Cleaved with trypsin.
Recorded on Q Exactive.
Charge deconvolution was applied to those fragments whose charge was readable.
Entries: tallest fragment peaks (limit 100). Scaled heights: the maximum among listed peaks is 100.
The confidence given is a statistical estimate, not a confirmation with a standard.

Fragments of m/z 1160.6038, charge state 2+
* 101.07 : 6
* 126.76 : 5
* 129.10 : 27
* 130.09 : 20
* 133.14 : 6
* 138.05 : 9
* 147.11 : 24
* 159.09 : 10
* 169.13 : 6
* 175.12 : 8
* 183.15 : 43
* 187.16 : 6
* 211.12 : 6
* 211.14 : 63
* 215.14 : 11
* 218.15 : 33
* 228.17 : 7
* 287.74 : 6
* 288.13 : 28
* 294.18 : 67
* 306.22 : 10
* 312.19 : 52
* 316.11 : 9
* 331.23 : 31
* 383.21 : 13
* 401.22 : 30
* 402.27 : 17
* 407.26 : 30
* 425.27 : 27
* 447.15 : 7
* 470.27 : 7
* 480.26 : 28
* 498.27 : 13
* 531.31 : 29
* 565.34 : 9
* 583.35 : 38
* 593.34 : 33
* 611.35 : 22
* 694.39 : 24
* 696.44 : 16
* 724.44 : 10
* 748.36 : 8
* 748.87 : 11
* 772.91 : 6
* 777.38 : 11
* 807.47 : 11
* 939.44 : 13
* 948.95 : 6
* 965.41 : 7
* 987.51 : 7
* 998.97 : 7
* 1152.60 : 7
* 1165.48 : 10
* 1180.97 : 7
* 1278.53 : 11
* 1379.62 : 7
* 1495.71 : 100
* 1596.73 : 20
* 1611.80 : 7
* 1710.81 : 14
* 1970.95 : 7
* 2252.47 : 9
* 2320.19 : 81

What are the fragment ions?
| m/z | ion |
|---|---|
| 147.11 | y(1) +K |
| 218.15 | y(2) +A |
| 331.23 | y(3) +L |
| 402.27 | y(4) +A |
| 531.31 | y(5) +E |
| 777.38 | y(7) +MD |
| 1495.71 | y(13) |
| 748.36 | y(13)^2 |
| 211.14 | b(2) +LP |
| 425.27 | b(4) +LT |
| 611.35 | b(5) +W |
| 724.44 | b(6) +L |
| 129.10 | y(1)-H2O |
| 130.09 | y(1)-NH3 |
| 306.22 | b(3)-H2O |
| 407.26 | b(4)-H2O |
| 593.34 | b(5)-H2O |
| 807.47 | b(7)-H2O |
| 183.15 | a(2) |
| 583.35 | a(5) |
| 2320.19 | p |
| 215.14 | internal LT |
| 288.13 | internal TW |
| 294.18 | internal PLT-H2O |
| 312.19 | internal PLT |
| 316.11 | internal DEA |
| 383.21 | internal LTW-H2O |
| 401.22 | internal LTW |
| 447.15 | internal MDEA |
| 498.27 | internal PLTW |
| 101.07 | immonium Q |
| 159.09 | immonium W |

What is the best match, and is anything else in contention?
LPLTWLTPEHQQVMDEALAK
Confidence in the match: 98%

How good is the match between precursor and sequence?
From the calculated m/z, 1160.6039, an error of -0.1 ppm follows.

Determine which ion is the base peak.
m/z 1495.71 is y(13): the last 13 residues (PEHQQVMDEALAK), charge 1+.

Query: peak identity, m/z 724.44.
m/z 724.44 is assigned as b(6), that is, the first 6 residues (LPLTWL), charge 1+.

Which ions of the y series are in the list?
y1, y2, y3, y4, y5, y7 and y13.